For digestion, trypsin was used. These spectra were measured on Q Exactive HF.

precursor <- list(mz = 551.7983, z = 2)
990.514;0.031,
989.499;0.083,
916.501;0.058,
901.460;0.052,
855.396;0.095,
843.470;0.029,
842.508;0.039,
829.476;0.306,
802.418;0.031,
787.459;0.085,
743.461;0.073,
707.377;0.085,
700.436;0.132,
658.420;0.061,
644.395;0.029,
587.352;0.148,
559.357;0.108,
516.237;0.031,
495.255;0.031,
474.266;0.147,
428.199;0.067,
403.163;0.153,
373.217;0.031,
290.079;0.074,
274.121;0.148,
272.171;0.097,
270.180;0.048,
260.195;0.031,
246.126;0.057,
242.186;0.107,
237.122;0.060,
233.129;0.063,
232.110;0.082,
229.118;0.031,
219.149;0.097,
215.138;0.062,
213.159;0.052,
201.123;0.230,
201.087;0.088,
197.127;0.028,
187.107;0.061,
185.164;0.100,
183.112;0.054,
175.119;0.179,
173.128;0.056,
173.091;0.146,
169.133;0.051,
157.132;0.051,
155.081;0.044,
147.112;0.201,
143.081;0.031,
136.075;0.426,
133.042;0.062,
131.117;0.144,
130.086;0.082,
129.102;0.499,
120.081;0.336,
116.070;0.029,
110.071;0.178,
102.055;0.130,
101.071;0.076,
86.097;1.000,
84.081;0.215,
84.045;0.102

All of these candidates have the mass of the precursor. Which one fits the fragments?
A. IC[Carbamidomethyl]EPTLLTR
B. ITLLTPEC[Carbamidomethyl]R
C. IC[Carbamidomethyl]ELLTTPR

C fits best. Number of matched b and y ions: 7 for A, 4 for B and 11 for C.

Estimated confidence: high
Fragment assignments: imm E-H2O (84.045), imm L/I (86.097), imm E (102.055), imm C(cam) (133.042), y(1) (175.119), a(2) (246.126), y(2) (272.171), b(2) (274.121), y(3) (373.217), b(3) (403.163), y(4) (474.266), y(8)++ (495.255), y(5) (587.352), y(6) (700.436), y(7) (829.476), y(8) (989.499)